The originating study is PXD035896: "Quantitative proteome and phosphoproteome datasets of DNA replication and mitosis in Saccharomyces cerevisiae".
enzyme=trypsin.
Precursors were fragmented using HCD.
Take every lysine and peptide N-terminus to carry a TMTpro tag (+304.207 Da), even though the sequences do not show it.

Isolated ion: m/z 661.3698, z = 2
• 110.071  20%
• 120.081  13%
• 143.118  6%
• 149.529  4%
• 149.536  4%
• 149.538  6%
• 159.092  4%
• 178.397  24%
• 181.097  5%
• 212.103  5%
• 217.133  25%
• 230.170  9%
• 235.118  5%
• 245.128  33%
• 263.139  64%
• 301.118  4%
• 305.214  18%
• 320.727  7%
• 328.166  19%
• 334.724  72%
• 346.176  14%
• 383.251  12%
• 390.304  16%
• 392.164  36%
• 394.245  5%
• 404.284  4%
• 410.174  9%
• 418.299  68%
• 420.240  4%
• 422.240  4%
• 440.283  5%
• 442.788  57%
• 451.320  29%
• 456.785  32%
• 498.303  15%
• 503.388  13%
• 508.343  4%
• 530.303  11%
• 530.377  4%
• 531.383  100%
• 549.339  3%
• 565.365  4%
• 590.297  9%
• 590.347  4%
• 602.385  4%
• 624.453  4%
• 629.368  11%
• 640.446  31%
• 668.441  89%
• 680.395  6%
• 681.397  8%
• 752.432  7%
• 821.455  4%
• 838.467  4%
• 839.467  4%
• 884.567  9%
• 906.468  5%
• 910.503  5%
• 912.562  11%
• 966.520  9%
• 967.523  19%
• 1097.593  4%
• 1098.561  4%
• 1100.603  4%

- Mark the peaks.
  263.14 is y2 +PF, 410.17 is y3 +M[Oxidation], 418.30 is b1 +L, 531.38 is b2 +I, 668.44 is b3 +H, 383.25 is b4++ +P, 912.56 is b5 +F, 456.79 is b5++, 530.30 is b6++ +M[Oxidation], 245.13 is y2-H2O, 346.18 is y3-CH4SO, 392.16 is y3-H2O, 590.30 is y5-CH4SO, 390.30 is a1, 503.39 is a2, 640.45 is a3, 884.57 is a5, 629.37 is parent-CH4SO++, 235.12 is HP internal, 110.07 is imm H, 120.08 is imm F, 305.21 is tag ion

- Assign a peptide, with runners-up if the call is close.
  LIHPFM[Oxidation]PF
ID confidence: firm, 99%